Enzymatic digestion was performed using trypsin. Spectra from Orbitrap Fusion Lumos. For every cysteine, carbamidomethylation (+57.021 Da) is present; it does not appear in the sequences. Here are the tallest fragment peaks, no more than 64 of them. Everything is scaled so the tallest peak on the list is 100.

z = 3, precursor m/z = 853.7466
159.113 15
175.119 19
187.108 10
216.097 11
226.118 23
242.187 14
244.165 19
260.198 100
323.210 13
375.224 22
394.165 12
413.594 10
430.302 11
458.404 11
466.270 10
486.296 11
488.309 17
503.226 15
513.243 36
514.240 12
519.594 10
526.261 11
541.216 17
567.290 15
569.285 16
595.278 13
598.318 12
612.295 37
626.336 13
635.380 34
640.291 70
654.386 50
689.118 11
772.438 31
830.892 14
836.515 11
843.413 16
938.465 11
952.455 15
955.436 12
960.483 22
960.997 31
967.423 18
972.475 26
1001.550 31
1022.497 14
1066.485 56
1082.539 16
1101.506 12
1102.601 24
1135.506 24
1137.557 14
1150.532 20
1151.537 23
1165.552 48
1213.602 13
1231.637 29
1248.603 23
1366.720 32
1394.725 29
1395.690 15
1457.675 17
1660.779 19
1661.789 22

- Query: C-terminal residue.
  Lysine, i.e. K.

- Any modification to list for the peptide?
  No, nothing to report.

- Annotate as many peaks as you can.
  - 260.198: y2 +IK
- 375.224: y3 +D
- 488.309: y4 +I
- 635.380: y5 +F
- 772.438: y6 +H
- 1001.550: y8 +TQ
- 1102.601: y9 +T
- 1231.637: y10 +E
- 960.483: y18++
- 187.108: b2 +VS
- 503.226: b5 +GMQ
- 640.291: b6 +H
- 1066.485: b12
- 1165.552: b13 +V
- 1457.675: b15 +YE
- 1150.532: b22++
- 242.187: y2-H2O
- 1213.602: y10-H2O
- 226.118: b3-H2O
- 159.113: a2
- 612.295: a6
- 1137.557: a13
- 216.097: int. GSA
- 394.165: int. YET
- 514.240: int. TQHF

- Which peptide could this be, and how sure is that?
  VSGMQHPGSAGGVYETTQHFIDIK [99%]

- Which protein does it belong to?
  Protein ERGIC-53 (LMAN1, P49257), residues 417 to 440.